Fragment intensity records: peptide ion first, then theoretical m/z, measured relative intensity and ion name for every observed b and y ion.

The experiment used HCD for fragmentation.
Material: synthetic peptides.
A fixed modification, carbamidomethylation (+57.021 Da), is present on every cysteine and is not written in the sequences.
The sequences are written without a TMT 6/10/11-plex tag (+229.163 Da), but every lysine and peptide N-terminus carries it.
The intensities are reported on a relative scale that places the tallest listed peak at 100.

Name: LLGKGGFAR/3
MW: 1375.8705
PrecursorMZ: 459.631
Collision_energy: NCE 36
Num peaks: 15
175.119 100 y(1)
246.156 3 y(2)
343.254 45 b(1)
435.812 14 b(4)++
450.246 4 y(4)
456.338 14 b(2)
461.277 34 y(7)++
464.323 13 b(5)++
492.834 90 b(6)++
507.267 10 y(5)
513.360 7 b(3)
517.819 58 y(8)++
566.368 85 b(7)++
601.887 55 b(8)++
921.547 6 y(7)

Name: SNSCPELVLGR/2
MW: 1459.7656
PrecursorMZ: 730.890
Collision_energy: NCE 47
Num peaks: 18
175.119 100 y(1)
232.140 33 y(2)
317.202 37 b(1)
345.224 28 y(3)
431.245 33 b(2)
444.293 14 y(4)
518.277 36 b(3)
557.377 28 y(5)
678.308 72 b(4)
686.420 2 y(6)
775.361 3 b(5)
783.472 17 y(7)
904.403 46 b(6)
943.503 3 y(8)
1017.487 7 b(7)
1030.535 4 y(9)
1116.556 1 b(8)
1144.578 2 y(10)

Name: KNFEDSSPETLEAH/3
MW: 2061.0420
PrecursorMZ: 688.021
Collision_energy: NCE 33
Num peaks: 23
156.077 100 y(1)
227.114 36 y(2)
294.218 2 b(1)++
351.239 2 b(2)++
356.156 8 y(3)
424.773 2 b(3)++
469.241 3 y(4)
489.295 7 b(4)++
546.808 36 b(5)++
570.288 5 y(5)
587.428 2 b(1)
590.324 11 b(6)++
633.840 37 b(7)++
746.888 35 b(9)++
796.384 2 y(7)
797.412 34 b(10)++
853.954 9 b(11)++
918.475 16 b(12)++
953.994 6 b(13)++
977.582 1 b(4)
1092.609 3 b(5)
1179.641 2 b(6)
1266.673 5 b(7)

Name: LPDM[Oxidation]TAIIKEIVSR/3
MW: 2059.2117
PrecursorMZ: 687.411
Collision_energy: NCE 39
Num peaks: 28
175.119 31 y(1)
262.151 7 y(2)
343.254 100 b(1)
361.219 5 y(3)
440.307 2 b(2)
474.303 16 y(4)
480.806 3 y(6)++
537.348 7 y(7)++
555.334 28 b(3)
593.890 6 y(8)++
603.346 5 y(5)
629.408 42 y(9)++
679.932 11 y(10)++
702.369 1 b(4)
729.444 2 b(9)++
753.450 6 y(11)++
793.965 3 b(10)++
803.417 1 b(5)
810.963 1 y(12)++
850.507 3 b(11)++
859.490 17 y(13)++
874.454 3 b(6)
900.041 1 b(12)++
943.557 4 b(13)++
960.604 5 y(6)
1073.688 4 y(7)
1186.772 2 y(8)
1257.809 1 y(9)

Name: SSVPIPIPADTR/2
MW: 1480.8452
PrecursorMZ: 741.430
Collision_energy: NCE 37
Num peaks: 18
175.119 11 y(1)
276.167 100 y(2)
317.202 10 b(1)
391.194 2 y(3)
404.234 39 b(2)
503.303 47 b(3)
559.283 10 y(5)
600.355 7 b(4)
672.367 1 y(6)
713.440 29 b(5)
769.420 16 y(7)
810.492 2 b(6)
882.504 2 y(8)
923.576 9 b(7)
979.557 39 y(9)
1078.625 3 y(10)
1165.658 4 y(11)
1206.693 7 b(10)